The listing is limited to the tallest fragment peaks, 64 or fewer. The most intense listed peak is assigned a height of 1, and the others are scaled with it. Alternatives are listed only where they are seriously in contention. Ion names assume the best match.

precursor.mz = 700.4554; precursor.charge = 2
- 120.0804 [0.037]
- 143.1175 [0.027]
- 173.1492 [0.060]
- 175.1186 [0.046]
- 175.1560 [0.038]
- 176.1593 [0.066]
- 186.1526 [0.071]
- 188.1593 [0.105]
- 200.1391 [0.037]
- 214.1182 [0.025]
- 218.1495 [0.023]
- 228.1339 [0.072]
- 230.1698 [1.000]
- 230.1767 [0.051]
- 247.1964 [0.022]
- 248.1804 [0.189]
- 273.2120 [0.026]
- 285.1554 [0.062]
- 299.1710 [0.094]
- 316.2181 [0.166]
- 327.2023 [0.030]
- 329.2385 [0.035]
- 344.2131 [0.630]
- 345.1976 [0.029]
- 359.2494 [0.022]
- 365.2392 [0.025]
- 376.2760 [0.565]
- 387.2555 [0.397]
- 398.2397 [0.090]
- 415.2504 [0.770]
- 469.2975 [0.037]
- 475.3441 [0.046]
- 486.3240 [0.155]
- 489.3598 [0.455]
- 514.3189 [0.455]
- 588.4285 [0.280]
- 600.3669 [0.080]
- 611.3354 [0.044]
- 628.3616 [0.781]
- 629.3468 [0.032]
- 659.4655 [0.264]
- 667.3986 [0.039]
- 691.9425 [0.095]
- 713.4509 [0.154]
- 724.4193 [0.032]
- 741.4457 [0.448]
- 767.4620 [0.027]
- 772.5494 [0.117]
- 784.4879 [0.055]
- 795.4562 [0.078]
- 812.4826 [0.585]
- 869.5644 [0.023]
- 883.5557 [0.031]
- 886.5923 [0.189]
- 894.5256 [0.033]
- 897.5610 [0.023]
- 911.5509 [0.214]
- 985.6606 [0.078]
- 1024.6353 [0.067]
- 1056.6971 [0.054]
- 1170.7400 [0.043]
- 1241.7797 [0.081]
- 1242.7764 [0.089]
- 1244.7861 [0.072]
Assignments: 200.1391 int NL-CO; 214.1182 int VN; 228.1339 int NL; 230.1698 cleaved tag; 285.1554 int AVN; 299.1710 int NLA; 316.2181 a1; 327.2023 int VNL; 344.2131 b1; 359.2494 y1-NH3; 376.2760 y1; 387.2555 a2; 398.2397 int AVNL; 415.2504 b2; 486.3240 a3; 489.3598 y2; 514.3189 b3; 588.4285 y3; 600.3669 a4; 611.3354 b4-NH3; 628.3616 b4; 659.4655 y4; 691.9425 precursor-NH3++; 713.4509 a5; 724.4193 b5-NH3; 741.4457 b5; 772.5494 y5; 784.4879 a6; 795.4562 b6-NH3; 812.4826 b6; 869.5644 y6-NH3; 883.5557 a7; 886.5923 y6; 894.5256 b7-NH3; 911.5509 b7; 985.6606 y7; 1024.6353 b8; 1056.6971 y8
Proposed sequence: (tmt)-NAVNLAVLK(tmt), probability 0.99
Monoisotopic mass: 1398.8964 Da | Precursor error: -0.1 ppm | Neutral mass: 1398.896 Da

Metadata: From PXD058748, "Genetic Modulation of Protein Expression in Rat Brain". Organism of origin: Rattus norvegicus. For digestion, trypsin was used. Measured on Orbitrap Fusion (HCD).